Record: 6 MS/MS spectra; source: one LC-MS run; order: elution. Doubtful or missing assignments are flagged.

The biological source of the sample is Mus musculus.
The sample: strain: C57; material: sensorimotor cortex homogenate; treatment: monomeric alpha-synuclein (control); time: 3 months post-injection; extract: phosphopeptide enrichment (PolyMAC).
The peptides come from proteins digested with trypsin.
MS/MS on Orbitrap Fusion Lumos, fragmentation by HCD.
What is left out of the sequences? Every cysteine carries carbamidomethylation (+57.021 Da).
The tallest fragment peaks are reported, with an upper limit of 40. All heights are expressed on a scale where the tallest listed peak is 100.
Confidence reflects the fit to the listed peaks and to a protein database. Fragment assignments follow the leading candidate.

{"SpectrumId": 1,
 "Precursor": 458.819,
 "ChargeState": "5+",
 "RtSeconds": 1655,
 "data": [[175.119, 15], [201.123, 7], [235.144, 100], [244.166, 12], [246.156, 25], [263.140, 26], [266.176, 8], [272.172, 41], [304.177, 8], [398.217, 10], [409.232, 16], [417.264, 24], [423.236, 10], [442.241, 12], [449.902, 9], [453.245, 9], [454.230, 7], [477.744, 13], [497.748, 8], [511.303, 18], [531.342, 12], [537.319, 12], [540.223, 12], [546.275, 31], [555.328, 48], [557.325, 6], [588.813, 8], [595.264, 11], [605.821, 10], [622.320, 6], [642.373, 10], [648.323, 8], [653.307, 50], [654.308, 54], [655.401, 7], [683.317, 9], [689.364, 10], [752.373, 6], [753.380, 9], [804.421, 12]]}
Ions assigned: 175.119 = y1; 235.144 = b4^2; 417.264 = y4; 442.241 = b8^2; 605.821 = b11-H3PO4^2
Ranked matches:
#1 QLARELGDFT[Phospho]PHDSEPGKGR	40%
#2 QLARELGDFTPHDS[Phospho]EPGKGR	10%

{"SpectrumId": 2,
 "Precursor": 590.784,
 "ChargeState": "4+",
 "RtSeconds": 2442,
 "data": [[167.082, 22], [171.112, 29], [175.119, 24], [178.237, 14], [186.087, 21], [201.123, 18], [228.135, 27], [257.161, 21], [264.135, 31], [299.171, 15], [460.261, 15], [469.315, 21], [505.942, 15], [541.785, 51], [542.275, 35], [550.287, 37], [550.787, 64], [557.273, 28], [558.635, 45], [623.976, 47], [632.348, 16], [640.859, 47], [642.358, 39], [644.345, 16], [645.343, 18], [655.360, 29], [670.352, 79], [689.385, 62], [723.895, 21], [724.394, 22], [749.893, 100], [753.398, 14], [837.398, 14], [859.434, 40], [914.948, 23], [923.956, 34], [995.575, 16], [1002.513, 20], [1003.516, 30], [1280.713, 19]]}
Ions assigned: 171.112 = b2; 186.087 = int GGA; 228.135 = b3; 299.171 = b4; 632.348 = y12-NH3^2; 640.859 = y12^2; 655.360 = y6; 689.385 = y13^2; 723.895 = y14-H3PO4^2; 724.394 = y14-H3PO4^2 13C; 995.575 = y9; 1280.713 = y12
Ranked matches:
#1 LGGAVEDSSS[Phospho]PPSTLNLSGAHRK	85%
Cleavages seen: 7 of 22
Residues whose order the peaks leave open: L1-G2, V5-S10, P12-T14, L15-L17, S18-K23

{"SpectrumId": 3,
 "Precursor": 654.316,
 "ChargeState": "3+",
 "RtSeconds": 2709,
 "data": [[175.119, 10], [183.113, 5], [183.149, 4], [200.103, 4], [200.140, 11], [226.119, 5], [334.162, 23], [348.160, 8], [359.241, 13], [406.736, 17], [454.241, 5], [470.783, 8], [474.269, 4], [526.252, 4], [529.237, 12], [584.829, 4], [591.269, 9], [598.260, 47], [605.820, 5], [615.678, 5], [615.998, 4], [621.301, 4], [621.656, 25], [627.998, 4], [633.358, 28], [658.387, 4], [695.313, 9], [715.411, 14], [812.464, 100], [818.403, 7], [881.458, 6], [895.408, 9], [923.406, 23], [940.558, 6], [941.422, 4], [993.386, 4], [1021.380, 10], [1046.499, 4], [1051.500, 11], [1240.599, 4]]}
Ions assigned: 175.119 = y1; 226.119 = int PGA; 348.160 = b6-H3PO4^2; 359.241 = y3; 406.736 = y8^2; 470.783 = y9^2; 474.269 = y4; 526.252 = b9-H3PO4^2; 529.237 = b4; 584.829 = y11^2; 598.260 = b5-H3PO4; 621.656 = parent-H3PO4^3; 633.358 = y12^2; 658.387 = y6; 695.313 = b6-H3PO4; 715.411 = y7; 812.464 = y8; 923.406 = b8-H3PO4; 940.558 = y9; 993.386 = a8; 1021.380 = b8; 1051.500 = b9-H3PO4
Ranked matches:
#1 REQDS[Phospho]PPMKPGALDAIR	99%
Cleavages seen: 10 of 16
Residues whose order the peaks leave open: R1-D4, P7-M8, A12-L13, A15-I16

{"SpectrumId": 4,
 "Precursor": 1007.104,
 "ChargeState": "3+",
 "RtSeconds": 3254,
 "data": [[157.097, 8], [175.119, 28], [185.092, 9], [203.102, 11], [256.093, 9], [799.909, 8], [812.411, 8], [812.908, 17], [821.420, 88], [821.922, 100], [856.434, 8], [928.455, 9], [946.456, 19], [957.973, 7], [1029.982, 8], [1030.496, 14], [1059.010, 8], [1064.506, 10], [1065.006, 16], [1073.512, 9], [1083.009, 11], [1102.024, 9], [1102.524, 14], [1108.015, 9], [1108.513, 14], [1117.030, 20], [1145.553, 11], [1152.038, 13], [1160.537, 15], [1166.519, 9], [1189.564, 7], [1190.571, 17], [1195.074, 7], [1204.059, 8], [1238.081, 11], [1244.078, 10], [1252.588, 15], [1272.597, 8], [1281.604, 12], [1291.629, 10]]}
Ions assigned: 157.097 = int PS-CO; 175.119 = y1; 185.092 = int PS; 256.093 = b3-H2O; 812.411 = y13-H2O^2; 812.908 = y13-NH3^2; 821.420 = y13^2; 821.922 = y13^2 13C; 928.455 = y7-H2O; 946.456 = y7; 1029.982 = y18-H3PO4^2; 1073.512 = y19-H3PO4^2; 1117.030 = y20-H3PO4^2; 1160.537 = y21-H3PO4^2; 1190.571 = y9; 1204.059 = y22-H3PO4^2; 1252.588 = y23-H3PO4^2; 1291.629 = y10
Ranked matches:
#1 ASDSGPSSSSSSSSS[Phospho]PPRTPFPYITCHR	50%
#2 ASDSGPSSSSS[Phospho]SSSSPPRTPFPYITCHR	10%
#3 ASDSGPSSSSSS[Phospho]SSSPPRTPFPYITCHR	10%
#4 ASDSGPSSSSSSS[Phospho]SSPPRTPFPYITCHR	10%

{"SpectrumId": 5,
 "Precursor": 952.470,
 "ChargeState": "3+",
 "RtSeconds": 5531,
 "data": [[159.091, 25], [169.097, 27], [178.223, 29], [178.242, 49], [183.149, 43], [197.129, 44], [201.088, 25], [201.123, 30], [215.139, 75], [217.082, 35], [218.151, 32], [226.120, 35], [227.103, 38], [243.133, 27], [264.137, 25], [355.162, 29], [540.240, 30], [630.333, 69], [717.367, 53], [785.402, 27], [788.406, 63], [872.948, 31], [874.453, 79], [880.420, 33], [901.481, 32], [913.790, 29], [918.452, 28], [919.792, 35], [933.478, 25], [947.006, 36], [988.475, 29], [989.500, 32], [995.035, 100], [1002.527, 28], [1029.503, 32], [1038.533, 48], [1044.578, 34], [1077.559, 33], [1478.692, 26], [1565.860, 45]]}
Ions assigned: 217.082 = b2; 540.240 = b7-H2O; 630.333 = y5; 717.367 = y6; 788.406 = y7; 901.481 = y8; 919.792 = parent-H3PO4^3; 995.035 = y19^2; 1038.533 = y9; 1565.860 = y14
Ranked matches:
#1 ESGLGGGAAS[Phospho]PPAASPFLGLHIASPPNFR	80%
#2 ES[Phospho]GLGGGAASPPAASPFLGLHIASPPNFR	10%

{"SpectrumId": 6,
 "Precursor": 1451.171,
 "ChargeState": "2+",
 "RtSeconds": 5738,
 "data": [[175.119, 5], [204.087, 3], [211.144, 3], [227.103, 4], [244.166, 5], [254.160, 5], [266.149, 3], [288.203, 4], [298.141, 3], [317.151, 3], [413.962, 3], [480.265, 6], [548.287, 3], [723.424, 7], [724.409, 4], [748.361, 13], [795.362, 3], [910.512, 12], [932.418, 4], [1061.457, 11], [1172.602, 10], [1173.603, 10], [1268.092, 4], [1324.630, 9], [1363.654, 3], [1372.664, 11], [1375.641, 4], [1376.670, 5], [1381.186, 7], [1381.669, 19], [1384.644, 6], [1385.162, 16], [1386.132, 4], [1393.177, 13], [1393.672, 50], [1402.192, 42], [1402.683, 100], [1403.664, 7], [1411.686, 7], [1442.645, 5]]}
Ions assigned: 175.119 = y1; 254.160 = b2; 288.203 = y2; 548.287 = y4; 748.361 = y6; 910.512 = b8; 932.418 = y8-H3PO4; 1061.457 = y9-H3PO4; 1172.602 = b10; 1173.603 = b10 13C; 1402.192 = parent-H3PO4^2; 1402.683 = parent-H3PO4^2 13C; 1442.645 = parent-NH3^2
Ranked matches:
#1 RPLFLAPDFDRWLDES[Phospho]DAEMELR	90%
Cleavages seen: 7 of 22
Residues whose order the peaks leave open: R1-P2, L3-D8, F9-D10, R11-D17, A18-E19, M20-E21